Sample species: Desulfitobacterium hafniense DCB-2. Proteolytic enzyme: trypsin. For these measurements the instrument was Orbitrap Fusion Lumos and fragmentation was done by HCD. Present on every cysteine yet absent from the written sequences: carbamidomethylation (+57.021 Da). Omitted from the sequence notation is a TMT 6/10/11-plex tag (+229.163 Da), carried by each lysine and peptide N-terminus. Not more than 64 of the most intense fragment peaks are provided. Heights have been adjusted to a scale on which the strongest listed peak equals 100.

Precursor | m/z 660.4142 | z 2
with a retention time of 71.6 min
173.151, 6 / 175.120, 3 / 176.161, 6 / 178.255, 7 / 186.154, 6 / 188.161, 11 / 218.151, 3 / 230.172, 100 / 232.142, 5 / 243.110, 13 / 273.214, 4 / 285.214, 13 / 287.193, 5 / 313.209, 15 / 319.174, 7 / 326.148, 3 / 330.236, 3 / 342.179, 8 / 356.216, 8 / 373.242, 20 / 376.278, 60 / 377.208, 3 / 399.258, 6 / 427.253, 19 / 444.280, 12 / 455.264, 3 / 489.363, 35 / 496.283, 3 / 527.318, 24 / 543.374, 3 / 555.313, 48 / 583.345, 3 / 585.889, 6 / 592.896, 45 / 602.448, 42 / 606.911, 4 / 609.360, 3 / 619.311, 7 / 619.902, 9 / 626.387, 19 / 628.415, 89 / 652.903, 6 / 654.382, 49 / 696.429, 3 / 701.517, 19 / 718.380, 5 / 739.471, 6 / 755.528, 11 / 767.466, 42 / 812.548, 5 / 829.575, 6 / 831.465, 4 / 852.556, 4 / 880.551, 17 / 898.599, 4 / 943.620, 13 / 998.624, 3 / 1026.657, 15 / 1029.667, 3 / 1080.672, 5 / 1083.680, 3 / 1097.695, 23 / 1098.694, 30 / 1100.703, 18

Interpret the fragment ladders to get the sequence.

The precursor has m/z 660.4142 and charge 2+, which gives a neutral mass of 1318.814 Da.

With water plus a proton (19.018) as the starting point, the y ladder from the C-terminus reads:
y1 376.278: +357.260 = K(+229.16)
y2 489.363: +113.085 = L/I
y3 602.448: +113.085 = L/I
y4 701.517: +99.069 = V
y5 829.575: +128.058 = Q
y6 943.620: +114.045 = N
Step from the final y ion to the whole peptide (MH+): 376.20 = M(+15.99) with the terminal +229.16

We read the b series from the N-terminus, starting from a proton (1.007):
b1 377.208: +376.201 = M(+15.99) with the terminal +229.16
b3 619.311: +242.103 = a gap that may be N + Q (this step gives no order)
b4 718.380: +99.069 = V
b5 831.465: +113.085 = L/I
Difference between MH+ less water and the last b ion: 470.35 = a gap that may be K(+229.16) + L/I (this step gives no order)

It matches M[Oxidation]NQVLIK, which is 1318.805 Da by calculation. The steps do not tell L from I, so the letters chosen there are not shown by the ladders.

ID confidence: almost certain
Fragment annotation: [(376.278, "y1"), (489.363, "y2"), (602.448, "y3"), (701.517, "y4"), (829.575, "y5"), (943.620, "y6"), (377.208, "b1"), (619.311, "b3"), (718.380, "b4"), (831.465, "b5"), (812.548, "y5-17"), (427.253, "b2-64"), (555.313, "b3-64"), (654.382, "b4-64"), (767.466, "b5-64"), (880.551, "b6-64"), (628.415, "precursor-64^2"), (342.179, "internal-NQV"), (455.264, "internal-NQVL"), (230.172, "whole tag")]